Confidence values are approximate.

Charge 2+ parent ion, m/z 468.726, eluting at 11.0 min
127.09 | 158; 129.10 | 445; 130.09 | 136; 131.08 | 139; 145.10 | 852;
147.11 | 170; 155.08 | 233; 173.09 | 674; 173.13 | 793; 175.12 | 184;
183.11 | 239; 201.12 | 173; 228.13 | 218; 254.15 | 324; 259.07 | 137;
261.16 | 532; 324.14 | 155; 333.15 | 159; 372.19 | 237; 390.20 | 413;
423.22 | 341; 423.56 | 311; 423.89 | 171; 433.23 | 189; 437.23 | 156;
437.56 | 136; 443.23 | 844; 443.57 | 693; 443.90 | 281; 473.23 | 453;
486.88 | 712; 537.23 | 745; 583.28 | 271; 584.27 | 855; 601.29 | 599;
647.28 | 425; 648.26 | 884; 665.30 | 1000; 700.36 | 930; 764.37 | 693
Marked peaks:
147.11: y1
261.16: y3
390.20: y4
537.23: y5
333.15: y6²⁺
173.09: b2
129.10: y1-H2O
130.09: y1-NH3
372.19: y4-H2O
473.23: y5-CH4SO
601.29: y6-CH4SO
647.28: y6-H2O
648.26: y6-NH3
324.14: y6-H2O²⁺
700.36: y7-CH4SO
155.08: b2-H2O
254.15: b3-H2O
145.10: a2
173.13: internal-TV-CO
183.11: internal-TV-H2O
201.12: internal-TV
228.13: internal-VQ
Candidate sequences:
1. ATVQM(ox)EGGK - 99%
Matched intensity: 57%; Bond coverage: 6 of 8; Neutral mass: 935.437 Da

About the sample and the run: The sample under study is from Homo sapiens. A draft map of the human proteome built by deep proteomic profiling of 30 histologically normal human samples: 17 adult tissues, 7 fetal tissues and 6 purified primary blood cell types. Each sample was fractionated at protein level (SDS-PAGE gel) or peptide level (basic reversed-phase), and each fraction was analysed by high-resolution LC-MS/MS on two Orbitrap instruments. Conditions of this sample: clinical group: histologically normal; time: fetal; material: gut; extract: basic reversed-phase peptide fractionation; method: basic reversed-phase fractionation, LTQ Orbitrap Elite; fraction: 09. Cleaved with trypsin. Peptide fragmentation: HCD.